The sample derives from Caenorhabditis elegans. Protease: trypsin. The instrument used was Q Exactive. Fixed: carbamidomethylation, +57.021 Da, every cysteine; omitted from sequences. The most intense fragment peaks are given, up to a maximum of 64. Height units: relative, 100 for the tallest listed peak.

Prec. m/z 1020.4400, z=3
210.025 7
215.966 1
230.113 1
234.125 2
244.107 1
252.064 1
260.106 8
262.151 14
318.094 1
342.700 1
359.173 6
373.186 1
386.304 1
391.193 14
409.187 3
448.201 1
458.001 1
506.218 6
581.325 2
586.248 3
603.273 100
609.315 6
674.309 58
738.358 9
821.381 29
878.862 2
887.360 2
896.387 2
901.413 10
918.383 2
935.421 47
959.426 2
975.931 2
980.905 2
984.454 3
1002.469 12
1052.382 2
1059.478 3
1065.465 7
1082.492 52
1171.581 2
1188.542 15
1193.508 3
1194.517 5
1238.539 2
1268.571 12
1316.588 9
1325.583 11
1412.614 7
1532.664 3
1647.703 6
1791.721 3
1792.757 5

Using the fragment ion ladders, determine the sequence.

Precursor m/z 1020.4400, charge 3+, neutral mass 3058.298 Da.

Take water plus a proton (19.018) as the start and read the y series from the C-terminus:
y2 262.151: +243.133 = tentatively D + K, or R + S, order unknown
y3 391.193: +129.042 = E
y4 506.218: +115.025 = D
y5 603.273: +97.055 = P
y6 674.309: +71.036 = A
y7 821.381: +147.072 = F
y8 935.421: +114.040 = N
y9 1082.492: +147.071 = F
y10 1268.571: +186.079 = W
y11 1325.583: +57.012 = G
y12 1412.614: +87.031 = S
Between the last y ion and the whole peptide (MH+): 1646.69 = a gap (residues unknown)

b ions in order from the N-terminus, measured from a proton (1.007):
b2 260.106: +259.099 = tentatively C(+57.02) + V, or M + Q, order unknown
b3 359.173: +99.067 = V
b5 609.315: +250.142 = tentatively H + L/I, order unknown
b6 738.358: +129.043 = E
b7 901.413: +163.055 = Y
b8 1002.469: +101.056 = T
b9 1059.478: +57.009 = G
b11 1316.588: +257.110 = tentatively A + W, or E + Q, order unknown
b13 1532.664: +216.076 = tentatively D + T, or E + S, order unknown
b14 1647.703: +115.039 = D

The steps fix (259.099 Da)V(250.142 Da)EYTG(257.110 Da)(216.076 Da)DSGWFNFAPDE(243.133 Da), where a mass stands for residues that they leave open.

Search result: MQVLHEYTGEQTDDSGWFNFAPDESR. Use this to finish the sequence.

259.099 = MQ (calculated 259.099)
250.142 = LH (calculated 250.143)
257.110 = EQ (calculated 257.101)
216.076 = TD (calculated 216.075)
243.133 = SR (calculated 243.133)
The peptide's calculated mass is 3058.304 Da.

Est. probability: 0.99
Ion assignments:
262.151 y2+
391.193 y3+
506.218 y4+
603.273 y5+
674.309 y6+
821.381 y7+
935.421 y8+
1082.492 y9+
1268.571 y10+
1325.583 y11+
1412.614 y12+
260.106 b2+
359.173 b3+
609.315 b5+
738.358 b6+
901.413 b7+
1002.469 b8+
1059.478 b9+
1188.542 b10+
1316.588 b11+
1532.664 b13+
1647.703 b14+
1791.721 b16+
896.387 b16++
1193.508 b20++
373.186 y3-H2O+
586.248 y5-NH3+
918.383 y8-NH3+
1065.465 y9-NH3+
984.454 b8-H2O+
887.360 b16-H2O++
980.905 b17-NH3++
581.325 a5+
230.113 internal QT
244.107 internal GW
318.094 internal DDS
409.187 internal FNF